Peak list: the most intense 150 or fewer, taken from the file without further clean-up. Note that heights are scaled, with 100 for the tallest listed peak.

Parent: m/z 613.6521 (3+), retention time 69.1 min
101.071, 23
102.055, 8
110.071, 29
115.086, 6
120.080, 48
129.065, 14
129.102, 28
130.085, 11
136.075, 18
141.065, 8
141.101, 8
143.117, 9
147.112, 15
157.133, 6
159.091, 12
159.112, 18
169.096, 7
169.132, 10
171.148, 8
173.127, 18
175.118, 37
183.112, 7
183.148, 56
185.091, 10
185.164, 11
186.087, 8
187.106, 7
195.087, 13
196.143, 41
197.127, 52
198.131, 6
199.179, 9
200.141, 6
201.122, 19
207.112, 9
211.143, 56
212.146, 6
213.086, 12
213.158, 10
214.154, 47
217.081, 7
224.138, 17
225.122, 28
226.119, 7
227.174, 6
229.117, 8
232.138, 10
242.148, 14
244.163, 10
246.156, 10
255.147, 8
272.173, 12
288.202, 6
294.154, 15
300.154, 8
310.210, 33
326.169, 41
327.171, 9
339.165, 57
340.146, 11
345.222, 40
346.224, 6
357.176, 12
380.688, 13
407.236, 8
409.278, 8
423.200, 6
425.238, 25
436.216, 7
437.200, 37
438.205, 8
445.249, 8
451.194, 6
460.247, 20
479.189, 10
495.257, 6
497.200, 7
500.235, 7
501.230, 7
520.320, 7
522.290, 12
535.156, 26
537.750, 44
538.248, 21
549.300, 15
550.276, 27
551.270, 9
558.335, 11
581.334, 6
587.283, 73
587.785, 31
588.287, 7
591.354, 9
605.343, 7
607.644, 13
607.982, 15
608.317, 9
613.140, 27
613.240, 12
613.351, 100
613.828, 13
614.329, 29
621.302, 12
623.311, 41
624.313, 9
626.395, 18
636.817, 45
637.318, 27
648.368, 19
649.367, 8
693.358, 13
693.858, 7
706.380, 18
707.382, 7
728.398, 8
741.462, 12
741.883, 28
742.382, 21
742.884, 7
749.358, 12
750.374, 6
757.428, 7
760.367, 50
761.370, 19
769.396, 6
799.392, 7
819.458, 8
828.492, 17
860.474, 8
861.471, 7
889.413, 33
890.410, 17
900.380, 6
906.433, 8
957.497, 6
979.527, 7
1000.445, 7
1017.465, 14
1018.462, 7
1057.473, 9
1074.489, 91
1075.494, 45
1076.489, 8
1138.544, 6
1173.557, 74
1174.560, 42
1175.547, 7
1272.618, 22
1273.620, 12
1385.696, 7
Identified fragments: [(1074.489, "y9"), (1173.557, "y10"), (587.283, "y10(2+)"), (339.165, "b3-18"), (183.148, "int. PL-28"), (211.143, "int. PL"), (760.367, "y6"), (214.154, "a2"), (636.817, "y11(2+)"), (1075.494, "y9 M+1"), (537.750, "y9(2+)"), (1174.560, "y10 M+1"), (623.311, "y5"), (326.169, "int. LDP"), (345.222, "y3"), (437.200, "b4-17"), (175.118, "y1"), (310.210, "int. PLV"), (889.413, "y7"), (587.785, "y10(2+) M+1"), (110.071, "imm(H)"), (741.883, "y13(2+)"), (225.122, "b2-17"), (637.318, "y11(2+) M+1"), (425.238, "int. DPLV"), (101.071, "a1"), (1272.618, "y11"), (538.248, "y9(2+) M+1"), (742.382, "y13(2+) M+1"), (460.247, "y4"), (201.122, "int. LD-28"), (761.370, "y6 M+1"), (648.368, "b6-18"), (136.075, "imm(Y)"), (224.138, "b2-18"), (890.410, "y7 M+1"), (549.300, "b5-18"), (607.982, "prec-18(3+) M+1"), (242.148, "b2"), (1017.465, "y8"), (607.644, "prec-18(3+)"), (693.358, "y12(2+)"), (380.688, "y6(2+)"), (357.176, "b3"), (213.086, "int. DP"), (1273.620, "y11 M+1"), (340.146, "b3-17"), (185.164, "int. LV-28"), (246.156, "y2"), (213.158, "int. LV"), (185.091, "int. DP-28"), (624.313, "y5 M+1"), (608.317, "prec-18(3+) M+2"), (1057.473, "y9-17"), (327.171, "int. LDP M+1"), (1076.489, "y9 M+2"), (229.117, "int. LD"), (102.055, "imm(E)"), (186.087, "int. GQ"), (438.205, "b4-17 M+1"), (649.367, "b6-18 M+1"), (409.278, "int. PLVV"), (799.392, "y14(2+)"), (588.287, "y10(2+) M+2"), (1018.462, "y8 M+1"), (742.884, "y13(2+) M+2"), (693.858, "y12(2+) M+1"), (1385.696, "y12"), (436.216, "b4-18"), (500.235, "y8-18(2+)"), (1000.445, "y8-17"), (346.224, "y3 M+1"), (212.146, "int. PL M+1")]
Leading candidate: QLDPLVVGQEHYDVAR - 99%
Modifications: none; Theoretical neutral mass: 1837.9323 Da; Backbone bonds with an ion: 14 of 15; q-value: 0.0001; Protein's organism: Vibrio cholerae; Measured neutral mass: 1837.934 Da

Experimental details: In terms of species, the sample is from Vibrio cholerae O1 biovar El Tor str. N16961. The sample: material: cell lysate immunoprecipitate; genotype: wild type with SPA-tagged vcdP over-expression plasmid; treatment: anti-FLAG pull-down; medium: LB; time: mid-log phase. Proteins were digested with trypsin. Recorded with HCD fragmentation (instrument: Q Exactive Plus).